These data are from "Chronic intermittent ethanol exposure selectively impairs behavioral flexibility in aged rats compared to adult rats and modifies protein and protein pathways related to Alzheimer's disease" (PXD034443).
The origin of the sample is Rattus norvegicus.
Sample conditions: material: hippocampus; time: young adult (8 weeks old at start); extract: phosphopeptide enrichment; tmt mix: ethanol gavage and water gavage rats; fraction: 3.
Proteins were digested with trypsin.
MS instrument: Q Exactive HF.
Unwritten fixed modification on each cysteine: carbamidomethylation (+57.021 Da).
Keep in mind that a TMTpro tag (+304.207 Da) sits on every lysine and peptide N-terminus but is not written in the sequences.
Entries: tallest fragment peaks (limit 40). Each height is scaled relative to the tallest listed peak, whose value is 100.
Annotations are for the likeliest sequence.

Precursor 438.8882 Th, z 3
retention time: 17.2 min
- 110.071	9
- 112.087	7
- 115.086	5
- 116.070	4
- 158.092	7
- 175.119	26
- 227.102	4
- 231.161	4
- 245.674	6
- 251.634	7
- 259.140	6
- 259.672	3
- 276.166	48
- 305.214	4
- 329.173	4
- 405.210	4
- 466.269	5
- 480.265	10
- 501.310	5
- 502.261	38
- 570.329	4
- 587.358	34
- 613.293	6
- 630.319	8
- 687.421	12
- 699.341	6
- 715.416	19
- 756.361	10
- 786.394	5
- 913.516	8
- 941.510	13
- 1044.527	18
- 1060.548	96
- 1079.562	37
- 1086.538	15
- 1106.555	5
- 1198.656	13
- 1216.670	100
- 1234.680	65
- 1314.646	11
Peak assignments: y1 +R 175.12, y2 +T 276.17, y3 +E 405.21, y4 +P 502.26, y4++ 251.63, y5 +Q 630.32, b1++ +R 231.16, b2++ +G 259.67, y1-NH3 158.09, y2-NH3 259.14, y5-NH3 613.29, y6-H3PO4 699.34, y7-H3PO4 756.36, b2-NH3 501.31, b3-H3PO4 587.36, b4-H3PO4 715.42, b6-H3PO4 941.51, precursor 1314.65, imm. R-NH3 112.09, whole tag 305.21
What it could be: {"RGS(ph)QPETR": 0.99}
Molecular formula: C44[13C]7H89N16[15N]2O20P
Precursor mass error: +1.1 ppm
Intensity explained: 38%
Bonds covered: 7 of 7
From protein: FRAT regulator of WNT signaling pathway 1 (Frat1, A0A8I6A4C8)
Position in protein: 179-186
Protein's organism: Rattus norvegicus